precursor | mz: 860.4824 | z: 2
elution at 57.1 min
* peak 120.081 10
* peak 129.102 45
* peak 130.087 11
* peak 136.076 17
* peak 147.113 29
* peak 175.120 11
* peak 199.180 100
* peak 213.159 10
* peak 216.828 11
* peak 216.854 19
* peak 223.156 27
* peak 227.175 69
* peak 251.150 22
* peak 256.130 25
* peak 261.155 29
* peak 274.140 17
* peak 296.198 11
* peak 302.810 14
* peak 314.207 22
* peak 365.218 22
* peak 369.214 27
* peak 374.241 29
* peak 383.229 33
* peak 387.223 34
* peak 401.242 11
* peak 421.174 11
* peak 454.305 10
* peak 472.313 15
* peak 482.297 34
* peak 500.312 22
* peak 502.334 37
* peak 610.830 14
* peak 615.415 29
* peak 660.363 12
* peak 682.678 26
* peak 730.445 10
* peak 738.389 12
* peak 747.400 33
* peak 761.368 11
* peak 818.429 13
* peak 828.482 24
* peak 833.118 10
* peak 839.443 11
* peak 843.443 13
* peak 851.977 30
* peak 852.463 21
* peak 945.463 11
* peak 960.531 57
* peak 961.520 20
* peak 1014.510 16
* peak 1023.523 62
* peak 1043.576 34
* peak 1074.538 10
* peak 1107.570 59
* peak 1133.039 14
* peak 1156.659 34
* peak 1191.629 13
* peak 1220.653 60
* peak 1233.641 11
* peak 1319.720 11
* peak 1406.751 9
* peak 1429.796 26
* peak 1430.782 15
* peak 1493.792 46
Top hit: IISSVIM[+15.9949]TEDIKLNK
Confidence: very high
Molecular formula: C75H134N18O25S; Theoretical neutral mass: 1718.9488 Da; Explained intensity: 70%; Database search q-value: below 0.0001; Protein match: Eukaryotic translation initiation factor 4 gamma 1 (Eif4g1, Q6NZJ6); Taxon: Mus musculus; Precursor neutral mass: 1718.950 Da
What each peak is:
y1-H2O: 129.102
y1-NH3: 130.087
y1: 147.113
a2: 199.180
int VI: 213.159
b2: 227.175
int SSV-H2O: 256.130
y2: 261.155
int SSV: 274.140
b3-H2O: 296.198
b3: 314.207
y3: 374.241
b4-H2O: 383.229
int ISSV: 387.223
b4: 401.242
a5: 472.313
b5-H2O: 482.297
b5: 500.312
y4: 502.334
y10^2+: 610.830
y5: 615.415
y11^2+: 660.363
y6: 730.445
y13-H2O^2+: 738.389
y13^2+: 747.400
p-CH4SO^2+: 828.482
p-NH3^2+: 851.977
y8: 960.531
y9-CH4SO: 1043.576
y9: 1107.570
y10-CH4SO: 1156.659
y10: 1220.653
y11: 1319.720
y12: 1406.751
y13-CH4SO: 1429.796
y13: 1493.792

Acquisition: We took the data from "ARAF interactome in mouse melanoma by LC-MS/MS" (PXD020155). The sample derives from Mus musculus. Conditions of this sample: strain: NRAS-mutated mouse melanoma cells; material: cultured melanoma cells; medium: HAM F-12 with 10% fetal bovine serum; extract: anti-ARAF immunoprecipitation, on-bead tryptic digest. The sample was digested using trypsin. These are HCD spectra acquired on Q Exactive HF-X.